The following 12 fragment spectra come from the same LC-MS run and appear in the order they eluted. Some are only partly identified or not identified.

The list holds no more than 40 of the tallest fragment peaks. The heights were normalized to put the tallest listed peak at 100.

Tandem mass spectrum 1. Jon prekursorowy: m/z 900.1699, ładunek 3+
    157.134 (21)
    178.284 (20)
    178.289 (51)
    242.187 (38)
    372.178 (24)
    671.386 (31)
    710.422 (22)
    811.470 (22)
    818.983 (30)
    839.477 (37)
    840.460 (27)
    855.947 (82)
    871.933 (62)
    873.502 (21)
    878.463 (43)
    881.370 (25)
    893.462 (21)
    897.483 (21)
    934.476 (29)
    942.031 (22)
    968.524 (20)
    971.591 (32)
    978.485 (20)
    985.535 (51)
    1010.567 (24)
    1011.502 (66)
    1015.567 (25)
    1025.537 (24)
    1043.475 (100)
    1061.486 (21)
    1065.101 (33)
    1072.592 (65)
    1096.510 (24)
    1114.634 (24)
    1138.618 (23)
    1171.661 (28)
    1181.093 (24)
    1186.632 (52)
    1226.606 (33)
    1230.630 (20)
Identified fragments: 971.591 (y9) | 873.502 (y16 2+) | 942.031 (y17 2+ +H) | 1015.567 (y18 2+ +F) | 1065.101 (y19 2+ +V) | 1114.634 (y20 2+ +V) | 372.178 (b3 +IDE[+14.0157]) | 242.187 (y2-H2O) | 855.947 (b15-NH3 2+)
Proposed peptide: IDE[+14.0157]VVVFHPLGEQHIASIAQIQLK
Confidence in the match: 0.25
Other possibilities: ID[+14.0157]EVVVFHPLGEQHIASIAQIQLK (0.10)
The peaks do not settle the modification site.

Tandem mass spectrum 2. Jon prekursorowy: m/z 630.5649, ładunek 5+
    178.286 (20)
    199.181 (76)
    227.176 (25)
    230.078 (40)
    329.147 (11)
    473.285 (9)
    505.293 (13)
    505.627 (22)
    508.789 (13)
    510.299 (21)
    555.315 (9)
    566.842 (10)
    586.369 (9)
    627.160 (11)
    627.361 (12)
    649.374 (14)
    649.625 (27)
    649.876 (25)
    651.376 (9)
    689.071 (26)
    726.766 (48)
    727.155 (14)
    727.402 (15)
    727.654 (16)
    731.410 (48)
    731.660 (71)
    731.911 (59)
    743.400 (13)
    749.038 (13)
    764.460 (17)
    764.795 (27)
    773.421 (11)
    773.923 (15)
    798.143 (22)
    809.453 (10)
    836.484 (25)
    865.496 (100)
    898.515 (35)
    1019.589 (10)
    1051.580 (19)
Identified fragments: 473.285 (y4) | 586.369 (y5 +I) | 898.515 (y15 2+) | 651.376 (y16 3+ +R) | 689.071 (y17 3+ +L) | 726.766 (y18 3+ +I) | 764.460 (y19 3+ +L) | 798.143 (y20 3+ +T) | 836.484 (y21 3+ +D) | 865.496 (y22 3+ +S) | 227.176 (b2 +LI) | 555.315 (b5 +DNV) | 199.181 (a2) | 627.160 (p-NH3 5+) | 230.078 (int(DN)) | 329.147 (int(DNV)) | 627.361 (p-NH3 5+ iso1) | 764.795 (y19 3+ iso1)
Proposed peptide: LIDNVSDTLILRPLISYDKE[+14.0157]HIINLAR
Confidence in the match: 0.20
Other possibilities: LIDNVSDTLILRPLISYD[+14.0157]KEHIINLAR (0.10)
The peaks do not settle the modification site.

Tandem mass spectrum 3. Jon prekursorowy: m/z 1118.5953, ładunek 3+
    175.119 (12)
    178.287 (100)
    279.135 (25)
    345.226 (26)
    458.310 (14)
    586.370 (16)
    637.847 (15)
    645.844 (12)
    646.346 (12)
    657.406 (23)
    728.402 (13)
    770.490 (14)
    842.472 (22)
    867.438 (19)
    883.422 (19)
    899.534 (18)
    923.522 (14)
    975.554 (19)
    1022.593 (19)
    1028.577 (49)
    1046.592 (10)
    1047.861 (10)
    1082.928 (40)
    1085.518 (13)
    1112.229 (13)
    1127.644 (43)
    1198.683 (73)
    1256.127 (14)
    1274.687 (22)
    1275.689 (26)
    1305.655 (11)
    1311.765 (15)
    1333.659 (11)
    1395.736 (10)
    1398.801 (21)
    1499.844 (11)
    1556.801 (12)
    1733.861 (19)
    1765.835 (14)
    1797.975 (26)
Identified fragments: none
Proposed peptide: unknown

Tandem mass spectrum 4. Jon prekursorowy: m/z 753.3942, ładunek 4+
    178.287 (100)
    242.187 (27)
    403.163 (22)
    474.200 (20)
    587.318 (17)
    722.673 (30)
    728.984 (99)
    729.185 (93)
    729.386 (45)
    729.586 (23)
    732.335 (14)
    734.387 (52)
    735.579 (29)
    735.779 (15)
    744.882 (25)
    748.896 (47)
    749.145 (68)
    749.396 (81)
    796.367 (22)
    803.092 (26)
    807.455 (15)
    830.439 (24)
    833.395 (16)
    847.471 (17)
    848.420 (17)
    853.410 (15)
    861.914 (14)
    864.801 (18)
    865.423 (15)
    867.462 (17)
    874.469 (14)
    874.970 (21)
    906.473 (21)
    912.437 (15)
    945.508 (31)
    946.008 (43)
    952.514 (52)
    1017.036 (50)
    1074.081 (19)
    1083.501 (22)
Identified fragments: none
Proposed peptide: no confident match

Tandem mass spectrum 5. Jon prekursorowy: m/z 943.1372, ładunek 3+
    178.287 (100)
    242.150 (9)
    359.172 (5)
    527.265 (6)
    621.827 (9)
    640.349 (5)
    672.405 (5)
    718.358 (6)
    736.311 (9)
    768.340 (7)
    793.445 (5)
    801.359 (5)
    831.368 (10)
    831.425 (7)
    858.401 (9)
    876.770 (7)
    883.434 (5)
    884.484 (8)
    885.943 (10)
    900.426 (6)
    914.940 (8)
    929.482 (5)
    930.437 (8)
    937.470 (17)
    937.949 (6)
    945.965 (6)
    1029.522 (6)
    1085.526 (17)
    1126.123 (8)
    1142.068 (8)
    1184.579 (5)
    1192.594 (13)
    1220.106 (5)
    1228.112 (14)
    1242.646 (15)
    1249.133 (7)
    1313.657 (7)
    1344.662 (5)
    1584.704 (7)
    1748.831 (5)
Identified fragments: 831.368 (y7) | 930.437 (y8 +V) | 858.401 (y15 2+) | 914.940 (y16 2+ +I) | 1085.526 (y19 2+ +NQV) | 1142.068 (y20 2+ +I) | 1192.594 (y21 2+ +T) | 1228.112 (y22 2+ +A) | 242.150 (b3 +LGA) | 527.265 (b6-H2O) | 640.349 (b7-H2O) | 883.434 (b9-NH3) | 937.470 (p-NH3 3+)
Proposed peptide: LGAMATINQVIDQETAQLVAE[+14.0157]EM[+15.9949]GHK
Confidence in the match: 0.20
Other possibilities: LGAMATINQVIDQETAQLVAEE[+14.0157]M[+15.9949]GHK (0.20)
The peaks do not settle the modification site.

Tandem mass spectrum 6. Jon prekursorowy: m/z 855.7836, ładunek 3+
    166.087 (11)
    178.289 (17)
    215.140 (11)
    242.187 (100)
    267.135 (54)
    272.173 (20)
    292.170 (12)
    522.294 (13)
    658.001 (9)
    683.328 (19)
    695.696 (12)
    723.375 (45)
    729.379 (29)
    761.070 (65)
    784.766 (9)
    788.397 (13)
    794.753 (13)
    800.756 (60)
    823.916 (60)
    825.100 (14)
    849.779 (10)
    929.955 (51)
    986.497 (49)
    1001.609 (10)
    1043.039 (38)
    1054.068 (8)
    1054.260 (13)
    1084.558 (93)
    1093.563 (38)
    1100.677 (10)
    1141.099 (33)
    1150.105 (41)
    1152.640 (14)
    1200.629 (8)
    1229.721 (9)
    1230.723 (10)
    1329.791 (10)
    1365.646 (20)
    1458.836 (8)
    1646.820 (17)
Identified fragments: 166.087 (y1 +F) | 267.135 (y2 +T) | 1365.646 (b12) | 683.328 (b12 2+) | 788.397 (b14 2+ +PL) | 1646.820 (b15 +A) | 823.916 (b15 2+) | 929.955 (b17 2+ +PD) | 986.497 (b18 2+ +L) | 1043.039 (b19 2+ +L) | 1093.563 (b20 2+ +T) | 1150.105 (b21 2+ +I) | 1200.629 (b22 2+ +T) | 1084.558 (b20-H2O 2+) | 1141.099 (b21-H2O 2+) | 849.779 (p-H2O 3+) | 215.140 (int(LT))
Proposed peptide: ILYDDAEHHSIAPLAPDLLTITF
Confidence in the match: 0.90

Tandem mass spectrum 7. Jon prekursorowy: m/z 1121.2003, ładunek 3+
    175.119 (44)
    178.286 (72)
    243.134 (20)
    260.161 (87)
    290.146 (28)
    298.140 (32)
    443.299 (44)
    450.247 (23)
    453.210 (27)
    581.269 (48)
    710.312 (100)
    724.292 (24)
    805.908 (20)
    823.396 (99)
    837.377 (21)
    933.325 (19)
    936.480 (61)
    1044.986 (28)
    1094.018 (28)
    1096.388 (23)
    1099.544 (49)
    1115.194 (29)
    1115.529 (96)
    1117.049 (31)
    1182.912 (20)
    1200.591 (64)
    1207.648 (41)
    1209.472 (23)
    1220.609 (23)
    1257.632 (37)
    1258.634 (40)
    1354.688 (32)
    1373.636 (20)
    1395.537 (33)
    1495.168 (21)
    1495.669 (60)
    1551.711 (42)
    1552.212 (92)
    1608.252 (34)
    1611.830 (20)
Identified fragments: 443.299 (y4) | 1611.830 (y14) | 933.325 (b8) | 1096.388 (b9 +Y) | 1209.472 (b10 +L) | 1395.537 (b12 +GE) | 1608.252 (b28 2+) | 1115.194 (p-H2O 3+) | 1115.529 (p-NH3 3+)
Proposed peptide: C[+39.9949]SDHTAFMYLGELIEFSNTDDLFTKPAKK
Confidence in the match: 0.35

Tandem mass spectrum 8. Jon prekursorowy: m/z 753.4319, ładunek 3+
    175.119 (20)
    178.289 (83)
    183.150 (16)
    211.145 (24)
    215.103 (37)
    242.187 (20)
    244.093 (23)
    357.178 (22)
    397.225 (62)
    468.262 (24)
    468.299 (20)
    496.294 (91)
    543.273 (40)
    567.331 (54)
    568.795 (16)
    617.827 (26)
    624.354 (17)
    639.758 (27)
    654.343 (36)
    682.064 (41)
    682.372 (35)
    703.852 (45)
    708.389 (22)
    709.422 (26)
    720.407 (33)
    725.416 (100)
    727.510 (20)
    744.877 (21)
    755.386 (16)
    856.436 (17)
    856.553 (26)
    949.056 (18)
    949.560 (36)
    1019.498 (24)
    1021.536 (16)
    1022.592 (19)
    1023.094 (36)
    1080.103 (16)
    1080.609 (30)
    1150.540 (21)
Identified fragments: 727.510 (y7) | 856.553 (y8 +E) | 949.056 (y17 2+) | 1022.592 (y18 2+ +F) | 682.064 (y18 3+) | 1080.103 (y19 2+ +D) | 720.407 (y19 3+) | 215.103 (b2 +VD) | 242.187 (y2-H2O) | 949.560 (y17 2+ iso1) | 1023.094 (y18 2+ iso1) | 1080.609 (y19 2+ iso1)
Proposed peptide: VDFDADKLKE[+14.0157]NLEALLVALK
Confidence in the match: 0.20
Other possibilities: VDFD[+14.0157]ADKLKENLEALLVALK (0.05); VDFDAD[+14.0157]KLKENLEALLVALK (0.05)
The peaks do not settle the modification site.

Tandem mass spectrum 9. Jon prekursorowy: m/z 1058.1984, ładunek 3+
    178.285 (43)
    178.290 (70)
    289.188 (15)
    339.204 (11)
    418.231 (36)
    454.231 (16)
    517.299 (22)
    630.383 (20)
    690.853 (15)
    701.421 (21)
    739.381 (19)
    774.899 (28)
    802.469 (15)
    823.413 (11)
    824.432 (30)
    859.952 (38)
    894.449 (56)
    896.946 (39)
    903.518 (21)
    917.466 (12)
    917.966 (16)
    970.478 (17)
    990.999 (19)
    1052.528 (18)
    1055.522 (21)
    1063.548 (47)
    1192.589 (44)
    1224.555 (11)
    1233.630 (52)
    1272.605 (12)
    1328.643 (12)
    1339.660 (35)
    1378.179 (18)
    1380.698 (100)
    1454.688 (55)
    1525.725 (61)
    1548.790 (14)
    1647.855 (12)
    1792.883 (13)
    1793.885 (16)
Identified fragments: 289.188 (y3 +AAK) | 418.231 (y4 +E) | 517.299 (y5 +V) | 630.383 (y6 +L) | 701.421 (y7 +A) | 802.469 (y8 +T) | 903.518 (y9 +T) | 1063.548 (y10 +C[+57.0215]) | 1192.589 (y11 +E) | 1339.660 (y12 +F) | 1454.688 (y13 +D) | 1525.725 (y14 +A) | 1792.883 (y17 +PAV) | 896.946 (y17 2+) | 970.478 (y18 2+ +F) | 823.413 (b8) | 894.449 (b9 +A) | 1233.630 (b12 +PLE) | 1380.698 (b13 +F) | 690.853 (b13 2+) | 739.381 (b14 2+ +P) | 1548.790 (b15 +A) | 774.899 (b15 2+) | 1647.855 (b16 +V) | 824.432 (b16 2+) | 859.952 (b17 2+ +A) | 917.466 (b18 2+ +D) | 990.999 (b19 2+ +F) | 1055.522 (b20 2+ +E) | 1328.643 (b25 2+) | 1378.179 (b26 2+ +V) | 1052.528 (p-NH3 3+) | 339.204 (int(PAVA)) | 454.231 (int(PAVAD)) | 917.966 (b18 2+ iso1) | 1793.885 (y17 iso1)
Proposed peptide: LD[-18.0106]GASLHFAPLEFPAVADFEC[+57.0215]TTALVEAAK
Confidence in the match: 0.45
Other possibilities: LDGAS[-18.0106]LHFAPLEFPAVADFEC[+57.0215]TTALVEAAK (0.40)
The peaks do not settle the modification site.

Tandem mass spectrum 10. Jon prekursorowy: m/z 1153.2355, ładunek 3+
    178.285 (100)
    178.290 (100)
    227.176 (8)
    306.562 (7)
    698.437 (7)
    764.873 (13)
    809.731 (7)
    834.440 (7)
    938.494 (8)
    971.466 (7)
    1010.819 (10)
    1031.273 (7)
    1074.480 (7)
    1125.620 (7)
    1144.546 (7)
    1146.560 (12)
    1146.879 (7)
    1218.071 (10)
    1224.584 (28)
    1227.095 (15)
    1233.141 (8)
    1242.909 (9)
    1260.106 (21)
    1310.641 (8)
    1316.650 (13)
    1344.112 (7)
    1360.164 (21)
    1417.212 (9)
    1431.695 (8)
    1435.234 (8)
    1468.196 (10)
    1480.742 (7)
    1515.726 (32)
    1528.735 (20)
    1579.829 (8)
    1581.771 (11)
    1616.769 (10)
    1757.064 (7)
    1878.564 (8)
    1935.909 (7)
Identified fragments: 1074.480 (y8) | 1431.695 (y11 +PLF) | 1528.735 (y12 +P) | 764.873 (y12 2+) | 1224.584 (y21 2+) | 1260.106 (y22 2+ +A) | 1316.650 (y23 2+ +I) | 1515.726 (y26 2+ +PWD) | 227.176 (b2 +LI) | 938.494 (b8)
Proposed peptide: LIAEPWDIAPGGYQVGNFPPLFAEWNDHFR isolated at M+1
Confidence in the match: 0.90

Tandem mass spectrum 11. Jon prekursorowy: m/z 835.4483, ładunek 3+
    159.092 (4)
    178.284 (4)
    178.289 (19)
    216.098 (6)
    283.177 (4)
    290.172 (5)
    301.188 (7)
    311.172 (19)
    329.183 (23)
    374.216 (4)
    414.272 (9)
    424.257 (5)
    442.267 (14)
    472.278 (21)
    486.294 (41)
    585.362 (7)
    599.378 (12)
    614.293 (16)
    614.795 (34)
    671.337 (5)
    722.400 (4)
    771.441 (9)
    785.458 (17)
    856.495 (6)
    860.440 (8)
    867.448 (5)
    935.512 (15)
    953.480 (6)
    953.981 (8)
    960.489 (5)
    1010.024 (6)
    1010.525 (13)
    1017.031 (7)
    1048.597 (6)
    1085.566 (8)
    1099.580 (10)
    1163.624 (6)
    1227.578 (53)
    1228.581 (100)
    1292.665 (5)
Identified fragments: 290.172 (y2 +E[+14.0157]K) | 486.294 (y4 +PV) | 599.378 (y5 +L) | 785.458 (y6 +W) | 856.495 (y7 +A) | 1099.580 (y9 +DQ) | 722.400 (b6) | 935.512 (b8 +NV) | 1048.597 (b9 +L) | 1163.624 (b10 +D) | 1292.665 (b11 +E) | 860.440 (b15 2+) | 953.480 (b16 2+ +W) | 1010.024 (b17 2+ +L) | 159.092 (immonium W) | 953.981 (b16 2+ iso1) | 1010.525 (b17 2+ iso1)
Proposed peptide: AIHTLWNVLDELDQAWLPVE[+14.0157]K
Confidence in the match: 0.90

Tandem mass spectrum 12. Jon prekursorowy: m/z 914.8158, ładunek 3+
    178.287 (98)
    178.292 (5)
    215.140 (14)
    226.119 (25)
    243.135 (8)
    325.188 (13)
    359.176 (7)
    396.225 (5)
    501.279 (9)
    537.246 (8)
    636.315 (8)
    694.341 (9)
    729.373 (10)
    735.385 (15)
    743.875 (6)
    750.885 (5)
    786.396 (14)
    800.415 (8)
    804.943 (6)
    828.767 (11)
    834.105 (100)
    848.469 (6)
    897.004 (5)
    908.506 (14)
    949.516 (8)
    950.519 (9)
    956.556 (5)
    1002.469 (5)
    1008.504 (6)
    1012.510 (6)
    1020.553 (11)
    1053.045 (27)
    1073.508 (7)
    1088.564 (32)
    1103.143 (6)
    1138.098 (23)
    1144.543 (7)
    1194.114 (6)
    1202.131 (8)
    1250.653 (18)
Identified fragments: none
Proposed peptide: no reliable match

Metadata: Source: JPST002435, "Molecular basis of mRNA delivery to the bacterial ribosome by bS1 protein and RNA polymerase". The specimen is from Escherichia coli. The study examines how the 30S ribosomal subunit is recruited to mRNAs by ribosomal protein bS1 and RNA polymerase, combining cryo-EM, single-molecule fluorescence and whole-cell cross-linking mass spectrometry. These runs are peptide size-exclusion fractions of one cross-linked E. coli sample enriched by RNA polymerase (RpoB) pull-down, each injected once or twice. Conditions of this sample: fraction: peptide SEC fraction 6. Digest: trypsin. Fragmentation by HCD; spectra measured on Orbitrap Fusion Lumos.